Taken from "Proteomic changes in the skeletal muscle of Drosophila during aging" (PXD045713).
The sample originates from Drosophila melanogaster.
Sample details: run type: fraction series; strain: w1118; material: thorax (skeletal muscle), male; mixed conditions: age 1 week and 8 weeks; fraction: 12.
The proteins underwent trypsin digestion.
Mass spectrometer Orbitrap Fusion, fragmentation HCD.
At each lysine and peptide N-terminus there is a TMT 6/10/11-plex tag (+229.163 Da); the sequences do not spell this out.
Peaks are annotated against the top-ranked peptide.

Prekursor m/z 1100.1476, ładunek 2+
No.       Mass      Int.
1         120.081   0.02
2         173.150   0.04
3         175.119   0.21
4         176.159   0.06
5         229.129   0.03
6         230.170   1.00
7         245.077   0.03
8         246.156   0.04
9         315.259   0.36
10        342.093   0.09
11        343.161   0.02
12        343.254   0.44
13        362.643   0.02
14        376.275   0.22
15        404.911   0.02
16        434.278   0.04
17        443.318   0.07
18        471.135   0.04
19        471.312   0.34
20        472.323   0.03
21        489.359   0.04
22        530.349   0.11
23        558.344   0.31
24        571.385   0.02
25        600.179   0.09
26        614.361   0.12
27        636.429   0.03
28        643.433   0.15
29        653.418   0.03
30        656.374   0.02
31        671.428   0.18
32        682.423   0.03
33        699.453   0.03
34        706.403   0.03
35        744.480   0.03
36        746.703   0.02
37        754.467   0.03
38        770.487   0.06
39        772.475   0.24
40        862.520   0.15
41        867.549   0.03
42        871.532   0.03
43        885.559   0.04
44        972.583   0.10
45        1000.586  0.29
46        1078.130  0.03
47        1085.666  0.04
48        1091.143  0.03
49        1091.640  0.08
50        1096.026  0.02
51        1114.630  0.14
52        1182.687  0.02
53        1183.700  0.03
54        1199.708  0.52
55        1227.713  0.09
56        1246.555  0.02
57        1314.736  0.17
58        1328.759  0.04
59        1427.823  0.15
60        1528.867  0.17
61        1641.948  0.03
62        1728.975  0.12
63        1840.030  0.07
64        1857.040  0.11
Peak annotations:
* 175.12 = y1
* 246.16 = y2
* 472.32 = y4
* 699.45 = y6
* 770.49 = y7
* 871.53 = y8
* 972.58 = y9
* 1085.67 = y10
* 1199.71 = y11
* 1314.74 = y12
* 1427.82 = y13
* 1528.87 = y14
* 1641.95 = y15
* 1728.98 = y16
* 1857.04 = y17
* 343.25 = b1
* 471.31 = b2
* 558.34 = b3
* 671.43 = b4
* 772.48 = b5
* 885.56 = b6
* 1000.59 = b7
* 1114.63 = b8
* 1227.71 = b9
* 1328.76 = b10
* 229.13 = y2-NH3
* 682.42 = y6-NH3
* 1182.69 = y11-NH3
* 1840.03 = y17-NH3
* 653.42 = b4-H2O
* 754.47 = b5-H2O
* 867.55 = b6-H2O
* 315.26 = a1
* 443.32 = a2
* 530.35 = a3
* 643.43 = a4
* 744.48 = a5
* 1091.14 = precursor-H2O²⁺
* 1091.64 = precursor-NH3²⁺
* 343.16 = internal LDN
* 230.17 = tag ion
* 1183.70 = y11-NH3 isotope
Proposed sequence: IQSLTLDNLTTANLLIAR
Certainty: 0.99
Mass error: -1.4 ppm | Share of listed intensity explained: 83% | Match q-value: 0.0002 | Protein match: ArfGAP with SH3 domain, ANK repeat and PH domain-containing protein (Asap, A1Z7A6) | Observed mass: 2198.281 Da